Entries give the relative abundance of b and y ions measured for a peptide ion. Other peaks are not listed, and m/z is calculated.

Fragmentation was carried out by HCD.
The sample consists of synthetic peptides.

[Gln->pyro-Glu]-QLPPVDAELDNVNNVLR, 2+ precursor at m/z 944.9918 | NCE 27
175.119 8 y1
225.123 3 b2
288.203 7 y2
322.176 7 b3
387.271 3 y3
419.229 2 b4
501.314 3 y4
518.297 8 b5
615.357 9 y5
633.324 10 b6
704.361 5 b7
714.426 3 y6
784.407 2 y14^2
828.469 9 y7
832.934 100 y15^2
943.496 15 y8
1056.580 13 y9
1185.622 11 y10
1256.659 9 y11
1274.626 5 b12
1371.686 16 y12
1567.807 2 y14
1601.781 1 b15

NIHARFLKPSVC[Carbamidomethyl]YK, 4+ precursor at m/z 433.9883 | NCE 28
147.113 8 y1
228.134 4 b2
296.669 1 b5^2
310.176 5 y2
365.193 2 b3
377.184 33 y6^2
433.241 2 y10^3
441.231 3 y7^2
456.920 16 y11^3
470.207 10 y3
490.793 1 b8^2
502.606 100 y12^3
529.614 1 b13^3
540.301 14 y13^3
569.275 6 y4
571.307 1 y9^2
656.307 10 y5
684.876 7 y11^2
753.360 29 y6
852.484 1 b7
881.455 1 y7

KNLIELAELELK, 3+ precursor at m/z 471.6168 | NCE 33
147.113 20 y1
251.665 1 y4^2
260.197 55 y2
299.682 3 b5^2
351.705 3 y6^2
356.229 37 b3
389.239 22 y3
469.313 43 b4
502.324 61 y4
598.356 100 b5
631.366 78 y5
702.403 94 y6
711.440 41 b6
782.477 8 b7
815.487 22 y7
911.520 5 b8
944.530 5 y8

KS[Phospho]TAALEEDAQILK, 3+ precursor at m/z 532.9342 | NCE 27
147.113 32 y1
260.197 27 y2
344.205 5 y6^2
373.281 22 y3
455.700 4 b8^2
468.185 7 b4
501.340 16 y4
539.223 100 b5
572.377 39 y5
612.761 6 b11^2
652.307 95 b6
687.404 86 y6
781.349 58 b7
816.446 88 y7
945.489 31 y8
1025.419 11 b9
1096.456 5 b10
1224.514 6 b11

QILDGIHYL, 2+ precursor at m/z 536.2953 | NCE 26
132.102 13 y1
242.150 20 b2
295.165 10 y2
355.234 5 b3
415.724 20 y7^2
432.224 12 y3
470.261 4 b4
470.748 12 b8^2
527.282 100 b5
545.308 3 y4
602.330 11 y5
717.357 84 y6
830.441 65 y7
940.489 6 b8

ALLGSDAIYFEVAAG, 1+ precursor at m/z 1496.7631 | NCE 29
557.293 43 b6
628.330 100 b7
741.414 69 b8
904.477 47 b9
1051.546 18 b10
1180.589 44 b11
1279.657 25 b12

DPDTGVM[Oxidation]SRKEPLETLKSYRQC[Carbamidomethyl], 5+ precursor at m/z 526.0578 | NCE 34
179.048 100 y1
213.087 31 b2
307.107 3 y2
328.114 10 b3
357.155 3 y5^2
421.203 18 y6^2
433.224 7 y10^3
463.208 8 y3
465.575 10 y11^3
477.745 7 y7^2
528.269 24 y8^2
551.287 4 y13^3
592.790 28 y9^2
626.271 12 y4
632.332 12 y15^3
649.332 9 y10^2
681.343 15 y16^3
697.858 12 y11^2
713.304 39 y5
733.373 24 y18^3
767.056 3 y19^3
841.398 13 y6
954.483 4 y7
1055.530 2 y8

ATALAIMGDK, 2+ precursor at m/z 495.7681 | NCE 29
147.113 7 y1
173.092 43 b2
244.129 12 b3
262.140 4 y2
319.161 24 y3
357.213 7 b4
374.207 3 y7^2
428.250 4 b5
450.202 40 y4
460.250 1 y9^2
563.286 39 y5
634.323 100 y6
747.407 64 y7
818.444 95 y8
919.492 7 y9

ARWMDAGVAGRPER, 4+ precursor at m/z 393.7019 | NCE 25
175.119 8 y1
228.146 6 b2
262.152 2 y7^3
307.672 11 y5^2
330.650 4 b5^2
343.191 94 y6^2
366.168 1 b6^2
392.725 29 y7^2
394.679 1 b7^2
401.214 7 y3
414.225 3 b3
421.236 100 y8^2
456.754 42 y9^2
500.921 1 y13^3
514.268 34 y10^2
545.265 7 b4
660.292 26 b5
685.374 2 y6
731.329 4 b6
788.351 14 b7

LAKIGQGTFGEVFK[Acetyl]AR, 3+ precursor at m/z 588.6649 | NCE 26
175.119 4 y1
185.128 9 b2
246.156 11 y2
282.169 14 y4^2
313.223 3 b3
331.703 12 y5^2
385.232 3 b8^2
416.262 25 y3
424.735 2 y7^2
426.307 5 b4
458.766 1 b9^2
483.329 2 b5
487.277 2 b10^2
498.269 7 y8^2
551.798 10 b11^2
563.330 100 y4
601.332 4 b12^2
611.388 6 b6
662.398 50 y5
668.409 4 b7
726.386 3 y13^2
769.457 16 b8
790.433 19 y14^2
791.441 20 y6
825.952 14 y15^2
848.462 62 y7
916.525 7 b9
973.547 4 b10
995.531 18 y8
1102.589 17 b11
1153.600 2 y10
1201.658 4 b12

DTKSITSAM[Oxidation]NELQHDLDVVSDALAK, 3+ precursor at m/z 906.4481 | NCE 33
147.113 56 y1
217.082 12 b2
218.150 100 y2
331.234 32 y3
345.177 23 b3
402.271 47 y4
432.209 59 b4
517.298 28 y5
545.293 20 b5
604.330 51 y6
641.836 25 y12^2
703.398 25 y7
762.407 11 y14^2
802.467 24 y8
804.410 18 b8
917.494 30 y9
958.439 30 b17^2
1007.973 23 b18^2
1030.578 30 y10
1036.502 24 y19^2
1087.026 31 y20^2
1143.568 15 y21^2
1145.605 36 y11
1158.537 14 b21^2
1187.084 17 y22^2
1194.531 14 b11
1282.664 41 y12
1410.722 15 y13

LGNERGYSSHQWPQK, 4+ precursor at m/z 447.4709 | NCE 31
147.113 20 y1
171.113 8 b2
275.171 3 y2
372.224 25 y3
412.214 9 y6^2
439.212 2 b8^2
455.730 3 y7^2
458.562 2 y11^3
499.246 3 y8^2
501.576 3 y12^3
539.590 11 y13^3
547.590 3 b14^3
551.257 3 b10^2
558.303 13 y4
558.597 100 y14^3
609.289 1 y10^2
615.286 6 b11^2
686.362 9 y5
964.448 1 b9

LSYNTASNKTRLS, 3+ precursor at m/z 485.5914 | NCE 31
106.050 4 y1
201.123 17 b2
219.134 1 y2
375.235 4 y3
403.230 4 y7^2
438.749 8 y8^2
476.283 14 y4
489.272 20 y9^2
546.294 41 y10^2
604.378 7 y5
618.820 12 b11^2
627.826 66 y11^2
671.341 100 y12^2
718.421 8 y6
805.453 23 y7
876.490 16 y8
977.537 12 y9
1091.580 6 y10